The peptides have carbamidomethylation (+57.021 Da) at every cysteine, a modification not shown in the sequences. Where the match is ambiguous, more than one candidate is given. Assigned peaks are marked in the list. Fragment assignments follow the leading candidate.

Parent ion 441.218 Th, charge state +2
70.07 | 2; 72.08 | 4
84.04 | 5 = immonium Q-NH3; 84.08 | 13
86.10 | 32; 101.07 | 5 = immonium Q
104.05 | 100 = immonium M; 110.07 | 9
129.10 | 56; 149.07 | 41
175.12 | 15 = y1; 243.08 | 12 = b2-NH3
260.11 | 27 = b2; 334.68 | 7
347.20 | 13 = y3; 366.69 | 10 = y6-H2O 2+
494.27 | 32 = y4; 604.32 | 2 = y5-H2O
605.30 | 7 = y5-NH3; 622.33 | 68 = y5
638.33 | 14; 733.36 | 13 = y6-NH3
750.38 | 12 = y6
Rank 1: MQQFATR [almost certain, 99%]
Modifications: none | Molecular formula: C37H60N12O11S | Monoisotopic mass: 880.4225 Da | Intensity explained: 64% | Organism: Pseudomonas putida | Observed mass: 880.421 Da | Order not shown by the fragments: A5-T6

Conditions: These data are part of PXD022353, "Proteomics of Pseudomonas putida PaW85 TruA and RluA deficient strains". The sample analysed here came from Pseudomonas putida KT2440. Conditions of this sample: strain: PaW85 (KT2440 isogenic); material: whole cells; genotype: rluA deletion; medium: M9 glucose + casamino acids; time: mid-log phase. The proteins had been digested by trypsin. Spectra from LTQ Orbitrap XL.